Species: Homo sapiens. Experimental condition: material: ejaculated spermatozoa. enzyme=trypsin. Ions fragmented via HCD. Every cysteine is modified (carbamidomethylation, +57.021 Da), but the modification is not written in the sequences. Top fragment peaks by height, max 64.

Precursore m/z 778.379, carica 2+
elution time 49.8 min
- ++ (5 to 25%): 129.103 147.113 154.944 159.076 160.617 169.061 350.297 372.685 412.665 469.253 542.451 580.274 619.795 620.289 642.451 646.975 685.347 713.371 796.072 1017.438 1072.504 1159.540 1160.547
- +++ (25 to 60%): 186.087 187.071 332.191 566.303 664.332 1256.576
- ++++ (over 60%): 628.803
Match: GQ[+0.9840]LPSGSSQFPHGQK
Match confidence: confident
Close rivals: nothing close
Elemental formula: C67H102N20O23 | Monoisotopic mass: 1554.7427 Da | Bonds covered: 9 of 14 | Species: Homo sapiens
Peak labels: 628.803 y12++, 566.303 y5+, 186.087 int. GQ, 187.071 b2+, 332.191 y3+, 1160.547 y11+ isotope, 580.274 y11++, 1159.540 y11+, 1072.504 y10+, 620.289 y12-NH3++, 713.371 y6+, 469.253 y4+, 685.347 y13++, 159.076 a2+, 169.061 b2-H2O+, 619.795 y12-H2O++, 129.103 y1-H2O+, 147.113 y1+